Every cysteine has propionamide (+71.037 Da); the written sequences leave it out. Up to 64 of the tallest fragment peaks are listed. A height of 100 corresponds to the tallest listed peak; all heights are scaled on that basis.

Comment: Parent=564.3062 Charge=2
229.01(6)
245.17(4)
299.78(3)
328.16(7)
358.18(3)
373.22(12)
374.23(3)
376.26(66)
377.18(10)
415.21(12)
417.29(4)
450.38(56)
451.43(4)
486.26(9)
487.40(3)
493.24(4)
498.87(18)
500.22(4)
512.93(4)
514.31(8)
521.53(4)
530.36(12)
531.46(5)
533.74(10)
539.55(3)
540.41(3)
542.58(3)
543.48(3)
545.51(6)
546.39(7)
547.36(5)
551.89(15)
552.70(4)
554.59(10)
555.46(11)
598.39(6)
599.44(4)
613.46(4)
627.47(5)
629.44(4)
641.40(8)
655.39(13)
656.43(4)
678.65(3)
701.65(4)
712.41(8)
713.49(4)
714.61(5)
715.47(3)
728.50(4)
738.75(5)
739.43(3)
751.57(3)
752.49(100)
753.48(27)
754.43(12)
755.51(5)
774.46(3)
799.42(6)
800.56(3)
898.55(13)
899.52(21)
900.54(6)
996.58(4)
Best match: MPFPGPALAAR (0.99)
Mods: none | Formula: C52H82N14O12S | Intensity explained: 58% | Measured neutral mass: 1126.598 Da
Fragment annotation:
* 358.18 = b3-H2O
* 376.26 = b3
* 377.18 = b3 M+1
* 450.38 = y9²⁺
* 498.87 = y10²⁺
* 530.36 = b5
* 531.46 = b5 M+1
* 555.46 = p-H2O²⁺
* 598.39 = y6
* 627.47 = b6
* 655.39 = y7
* 656.43 = y7 M+1
* 752.49 = y8
* 753.48 = y8 M+1
* 899.52 = y9
* 900.54 = y9 M+1
* 996.58 = y10

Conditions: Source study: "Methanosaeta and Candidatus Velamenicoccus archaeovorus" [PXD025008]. Sample details: run type: fraction series; organism: Methanosaeta and Candidatus Velamenicoccus archaeovorus (enrichment culture); material: cells; medium: methanogenic medium with limonene as carbon source; fraction: gel slice 10. Cleaved with trypsin. Precursors were fragmented using CID; instrument: LTQ Orbitrap Velos. Expect fragment mass errors of up to 0.5 m/z.